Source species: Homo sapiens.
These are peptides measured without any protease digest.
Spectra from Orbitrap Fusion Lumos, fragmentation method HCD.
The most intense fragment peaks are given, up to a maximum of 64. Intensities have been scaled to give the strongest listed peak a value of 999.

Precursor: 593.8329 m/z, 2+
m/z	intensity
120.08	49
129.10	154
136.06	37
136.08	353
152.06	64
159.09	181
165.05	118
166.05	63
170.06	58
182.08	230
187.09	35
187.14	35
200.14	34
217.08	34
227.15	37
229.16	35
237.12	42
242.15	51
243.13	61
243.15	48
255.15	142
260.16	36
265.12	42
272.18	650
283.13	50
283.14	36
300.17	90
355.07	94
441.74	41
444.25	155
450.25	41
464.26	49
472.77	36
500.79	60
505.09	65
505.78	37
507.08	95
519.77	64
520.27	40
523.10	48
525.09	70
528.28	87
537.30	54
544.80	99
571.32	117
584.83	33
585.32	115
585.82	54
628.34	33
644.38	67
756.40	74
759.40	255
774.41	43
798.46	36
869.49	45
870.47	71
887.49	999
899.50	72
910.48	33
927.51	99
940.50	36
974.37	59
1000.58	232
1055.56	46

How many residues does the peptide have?
9 residues long.

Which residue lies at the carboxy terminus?
It is leucine or isoleucine (L/I).

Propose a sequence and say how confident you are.
1. WIKDRVEQI [99%]

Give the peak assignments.
887.49 y(7)+, 272.18 a(2)+, 759.40 y(6)+, 1000.58 y(8)+, 159.09 Imm-W, 444.25 y(7)++, 585.32 precursor-NH3++, 927.51 b(7)+, 300.17 b(2)+, 528.28 b(8)++, 870.47 y(7)-NH3+, 644.38 y(5)+, 519.77 b(8)-NH3++, 243.13 y(2)-NH3+, 500.79 y(8)++, 242.15 y(2)-H2O+, 464.26 b(7)++, 1055.56 b(8)+, 869.49 y(7)-H2O+, 798.46 b(6)+, 260.16 y(2)+, 584.83 precursor-H2O++, 910.48 b(7)-NH3+

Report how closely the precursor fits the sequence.
The deviation from the calculated m/z of 593.8326 is +0.5 ppm.

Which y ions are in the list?
y2, y5, y6, y7 and y8.

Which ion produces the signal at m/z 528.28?
The peak at m/z 528.28 is b(8)++: the first 8 residues (WIKDRVEQ), charge 2+.

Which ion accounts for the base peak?
The annotation at m/z 887.49 is y(7)+, which stands for the last 7 residues (KDRVEQI), charge 1+.